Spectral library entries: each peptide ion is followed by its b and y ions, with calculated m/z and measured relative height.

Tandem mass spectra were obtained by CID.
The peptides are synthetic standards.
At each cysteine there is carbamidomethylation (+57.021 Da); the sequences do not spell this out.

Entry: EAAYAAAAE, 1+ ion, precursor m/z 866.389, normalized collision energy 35
432.209 / 3 = y5
506.225 / 5 = b5
577.262 / 22 = b6
595.272 / 7 = y6
648.299 / 66 = b7
666.309 / 3 = y7
719.336 / 100 = b8

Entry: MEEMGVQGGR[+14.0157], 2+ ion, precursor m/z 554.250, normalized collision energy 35
189.135 / 19 = y1
246.156 / 8 = y2
261.090 / 46 = b2
294.167 / 3 = y6^2
303.178 / 48 = y3
359.687 / 5 = y7^2
390.133 / 51 = b3
424.208 / 19 = y8^2
431.236 / 100 = y4
488.729 / 16 = y9^2
521.173 / 82 = b4
530.305 / 40 = y5
578.195 / 10 = b5
587.326 / 98 = y6
677.263 / 44 = b6
718.366 / 64 = y7
805.322 / 31 = b7
847.409 / 89 = y8
862.343 / 6 = b8
919.365 / 16 = b9
976.452 / 9 = y9

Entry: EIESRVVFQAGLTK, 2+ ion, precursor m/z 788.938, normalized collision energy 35
248.160 / 7 = y2
361.245 / 4 = y3
418.266 / 11 = y4
459.209 / 4 = b4
480.761 / 2 = b8^2
481.787 / 2 = y9^2
489.303 / 20 = y5
544.790 / 7 = b9^2
559.838 / 9 = y10^2
580.309 / 7 = b10^2
603.354 / 47 = y11^2
608.820 / 7 = b11^2
615.310 / 100 = b5
617.362 / 18 = y6
665.362 / 4 = b12^2
667.875 / 9 = y12^2
714.378 / 18 = b6
715.886 / 18 = b13^2
724.417 / 47 = y13^2
764.430 / 27 = y7
813.446 / 22 = b7
863.499 / 11 = y8
960.515 / 24 = b8
962.567 / 16 = y9
1088.573 / 29 = b9
1118.668 / 4 = y10
1159.611 / 18 = b10
1205.700 / 4 = y11
1216.632 / 27 = b11
1329.716 / 38 = b12
1334.743 / 9 = y12
1430.764 / 22 = b13

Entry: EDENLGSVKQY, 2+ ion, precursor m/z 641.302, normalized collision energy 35
182.081 / 3 = y1
245.077 / 3 = b2
310.140 / 30 = y2
374.119 / 3 = b3
397.724 / 2 = y7^2
438.235 / 72 = y3
454.745 / 2 = y8^2
486.735 / 6 = b9^2
488.162 / 4 = b4
519.267 / 10 = y9^2
537.303 / 37 = y4
550.765 / 55 = b10^2
576.780 / 3 = y10^2
601.246 / 33 = b5
624.335 / 35 = y5
658.268 / 3 = b6
681.357 / 100 = y6
745.300 / 4 = b7
794.441 / 16 = y7
844.368 / 16 = b8
908.484 / 10 = y8
972.463 / 25 = b9
1037.526 / 6 = y9
1100.522 / 16 = b10

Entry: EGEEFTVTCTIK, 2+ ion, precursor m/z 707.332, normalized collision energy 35
260.197 / 3 = y2
316.114 / 4 = b3
361.245 / 6 = y3
445.157 / 6 = b4
485.257 / 3 = y8^2
521.275 / 28 = y4
549.779 / 3 = y9^2
592.225 / 15 = b5
614.300 / 21 = y10^2
622.323 / 100 = y5
642.811 / 10 = y11^2
693.273 / 16 = b6
721.391 / 37 = y6
792.341 / 12 = b7
822.439 / 90 = y7
893.389 / 7 = b8
969.507 / 39 = y8
1053.419 / 6 = b9
1098.550 / 16 = y9
1154.467 / 3 = b10
1227.593 / 3 = y10
1267.551 / 12 = b11

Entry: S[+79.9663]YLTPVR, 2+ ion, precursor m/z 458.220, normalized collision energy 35
175.119 / 4 = y1
293.190 / 1 = y5^2
331.069 / 9 = b2
371.240 / 77 = y3
444.153 / 55 = b3
472.288 / 100 = y4
545.201 / 47 = b4
585.372 / 26 = y5
741.322 / 2 = b6

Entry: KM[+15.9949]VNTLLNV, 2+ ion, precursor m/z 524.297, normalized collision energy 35
232.129 / 34 = y2
276.138 / 1 = b2
345.213 / 15 = y3
352.194 / 6 = b6^2
375.206 / 7 = b3
408.736 / 33 = b7^2
458.297 / 6 = y4
465.758 / 59 = b8^2
489.249 / 5 = b4
559.345 / 3 = y5
590.297 / 10 = b5
673.388 / 5 = y6
703.381 / 52 = b6
772.456 / 2 = y7
816.465 / 100 = b7
930.508 / 11 = b8

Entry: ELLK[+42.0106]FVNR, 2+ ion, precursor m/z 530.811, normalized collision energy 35
175.119 / 13 = y1
243.134 / 17 = b2
289.162 / 82 = y2
353.206 / 27 = y5^2
356.218 / 14 = b3
388.230 / 70 = y3
409.748 / 86 = y6^2
443.755 / 2 = b7^2
466.290 / 9 = y7^2
535.299 / 100 = y4
673.392 / 9 = b5
705.404 / 58 = y5
772.460 / 18 = b6
818.488 / 27 = y6
886.503 / 6 = b7
931.572 / 1 = y7

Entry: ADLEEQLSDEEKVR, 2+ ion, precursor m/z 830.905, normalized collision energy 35
274.187 / 4 = y2
300.155 / 2 = b3
402.282 / 12 = y3
429.198 / 5 = b4
431.717 / 1 = y7^2
531.325 / 13 = y4
552.288 / 2 = y9^2
558.241 / 7 = b5
616.810 / 15 = y10^2
660.367 / 33 = y5
681.331 / 15 = y11^2
686.299 / 11 = b6
737.873 / 100 = y12^2
775.394 / 23 = y6
795.386 / 7 = y13^2
799.383 / 16 = b7
862.427 / 86 = y7
886.415 / 3 = b8
975.511 / 49 = y8
1001.442 / 5 = b9
1103.569 / 29 = y9
1130.485 / 3 = b10
1232.612 / 23 = y10
1259.527 / 4 = b11
1361.654 / 5 = y11
1387.622 / 1 = b12
1486.691 / 9 = b13

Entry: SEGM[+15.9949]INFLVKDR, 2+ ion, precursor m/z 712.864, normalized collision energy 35
217.082 / 2 = b2
274.103 / 6 = b3
290.146 / 9 = y2
418.241 / 30 = y3
421.139 / 9 = b4
502.798 / 3 = y8^2
517.309 / 30 = y4
534.223 / 5 = b5
576.316 / 7 = y9^2
604.826 / 100 = y10^2
630.393 / 28 = y5
648.266 / 5 = b6
669.348 / 8 = y11^2
777.462 / 27 = y6
795.334 / 4 = b7
891.505 / 55 = y7
908.418 / 4 = b8
1004.589 / 25 = y8
1007.487 / 6 = b9
1135.582 / 1 = b10
1151.624 / 1 = y9
1208.646 / 5 = y10
1250.609 / 16 = b11

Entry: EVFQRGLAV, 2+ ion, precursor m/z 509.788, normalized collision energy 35
189.123 / 36 = y2
229.118 / 8 = b2
322.198 / 1 = y6^2
359.229 / 6 = y4
376.187 / 2 = b3
395.732 / 27 = y7^2
415.730 / 8 = b7^2
445.266 / 1 = y8^2
451.248 / 100 = b8^2
515.330 / 12 = y5
643.389 / 15 = y6
660.346 / 6 = b5
717.368 / 1 = b6
790.457 / 28 = y7
830.452 / 38 = b7
901.489 / 10 = b8

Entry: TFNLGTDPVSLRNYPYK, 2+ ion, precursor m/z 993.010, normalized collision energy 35
363.166 / 4 = b3
407.229 / 9 = y3
476.250 / 4 = b4
533.272 / 2 = b5
570.292 / 2 = y4
618.840 / 11 = y10^2
634.320 / 2 = b6
684.335 / 2 = y5
726.878 / 3 = y12^2
749.346 / 16 = b7
755.388 / 4 = y13^2
811.930 / 9 = y14^2
838.426 / 1 = b15^2
840.436 / 8 = y6
846.399 / 1 = b8
868.952 / 17 = y15^2
942.486 / 2 = y16^2
945.468 / 4 = b9
953.520 / 6 = y7
1040.552 / 15 = y8
1139.621 / 1 = y9
1236.674 / 100 = y10
1301.685 / 2 = b12
1351.700 / 9 = y11
1415.728 / 3 = b13
1452.748 / 3 = y12
1509.770 / 8 = y13
1578.791 / 12 = b14
1622.854 / 2 = y14

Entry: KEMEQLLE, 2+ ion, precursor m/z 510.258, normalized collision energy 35
148.060 / 11 = y1
258.145 / 1 = b2
261.145 / 22 = y2
374.229 / 8 = y3
380.189 / 16 = b6^2
389.185 / 10 = b3
436.731 / 51 = b7^2
502.287 / 26 = y4
518.228 / 4 = b4
631.330 / 5 = y5
646.286 / 14 = b5
759.371 / 57 = b6
762.370 / 2 = y6
872.455 / 100 = b7